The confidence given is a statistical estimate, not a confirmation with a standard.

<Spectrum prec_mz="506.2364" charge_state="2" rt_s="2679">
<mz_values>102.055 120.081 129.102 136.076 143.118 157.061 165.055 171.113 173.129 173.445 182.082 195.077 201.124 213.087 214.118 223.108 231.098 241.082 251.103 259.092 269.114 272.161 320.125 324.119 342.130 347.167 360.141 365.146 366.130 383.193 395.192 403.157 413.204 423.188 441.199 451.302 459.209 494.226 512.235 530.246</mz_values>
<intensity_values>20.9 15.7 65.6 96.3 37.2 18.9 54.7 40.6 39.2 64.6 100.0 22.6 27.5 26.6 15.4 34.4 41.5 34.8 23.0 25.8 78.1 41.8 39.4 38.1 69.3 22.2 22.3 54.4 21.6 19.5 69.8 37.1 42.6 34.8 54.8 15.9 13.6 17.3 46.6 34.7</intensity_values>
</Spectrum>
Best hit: EETVAVNSY (prob. 99%)
Modified residues: none
Molecular formula: C43H66N10O18
Calculated monoisotopic mass: 1010.4557 Da
Precursor error: +2.6 ppm
Share of listed intensity explained: 59%
Bonds covered: 6 of 8
Source protein: Lipopolysaccharide-induced tumor necrosis factor-alpha factor (LITAF, Q99732)
Position in protein: 24-32
Neutral mass: 1010.458 Da
Assignments: {"y1": 182.082, "y2": 269.114, "b2": 259.092, "b3": 360.141, "b4": 459.209, "b5": 530.246, "y2-H2O": 251.103, "y3-H2O": 365.146, "y3-NH3": 366.130, "b2-H2O": 241.082, "b3-H2O": 342.130, "b4-H2O": 441.199, "b5-H2O": 512.235, "a1": 102.055, "a2": 231.098, "int. VA-CO": 143.118, "int. VA": 171.113, "int. TV-CO": 173.129, "int. TV": 201.124, "int. VN": 214.118, "int. TVA": 272.161, "imm(Y)": 136.076}

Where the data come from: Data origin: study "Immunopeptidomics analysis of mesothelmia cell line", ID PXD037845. The sample was obtained from Homo sapiens. A protease was not used on the sample before the peptides were measured. Which instrument? Orbitrap Fusion.